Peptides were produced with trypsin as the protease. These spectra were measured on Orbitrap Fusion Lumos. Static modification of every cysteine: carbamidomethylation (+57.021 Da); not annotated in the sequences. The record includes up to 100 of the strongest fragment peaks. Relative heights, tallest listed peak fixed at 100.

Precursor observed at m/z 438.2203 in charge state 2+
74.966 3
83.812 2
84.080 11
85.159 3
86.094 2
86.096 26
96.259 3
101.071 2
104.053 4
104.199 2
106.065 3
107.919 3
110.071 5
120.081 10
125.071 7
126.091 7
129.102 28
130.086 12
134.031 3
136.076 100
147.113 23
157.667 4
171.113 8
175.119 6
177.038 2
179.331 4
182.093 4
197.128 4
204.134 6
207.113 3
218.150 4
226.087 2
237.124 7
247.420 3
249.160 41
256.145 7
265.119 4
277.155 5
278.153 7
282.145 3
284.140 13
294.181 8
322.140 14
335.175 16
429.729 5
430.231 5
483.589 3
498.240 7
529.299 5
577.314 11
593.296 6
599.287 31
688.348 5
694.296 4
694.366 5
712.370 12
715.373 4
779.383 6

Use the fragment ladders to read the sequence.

For precursor m/z 438.2203 and charge 2+: neutral mass 874.426 Da.

In the y series, reading runs from the C-terminus and begins at water plus a proton (19.018):
y1 147.113: +128.095 = K
y2 278.153: +131.040 = M
y3 335.175: +57.022 = G
y4 498.240: +163.065 = Y
y5 599.287: +101.047 = T
y6 712.370: +113.083 = L/I
Whole peptide (MH+) minus the last y ion: 163.06 = Y

Peptide match YLTYGMK; calc. mass 874.426 Da. These steps cannot tell L from I.

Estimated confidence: firm
Ions assigned: 136.076 [immonium Y], 249.160 [a2], 599.287 [y5], 129.102 [y1-H2O], 86.096 [immonium L/I], 147.113 [y1], 335.175 [y3], 322.140 [internal TYG], 130.086 [y1-NH3], 712.370 [y6], 84.080 [immonium K-NH3], 498.240 [y4], 237.124 [internal TY-CO], 278.153 [y2], 694.366 [y6-H2O], 277.155 [b2], 104.053 [immonium M], 265.119 [internal TY]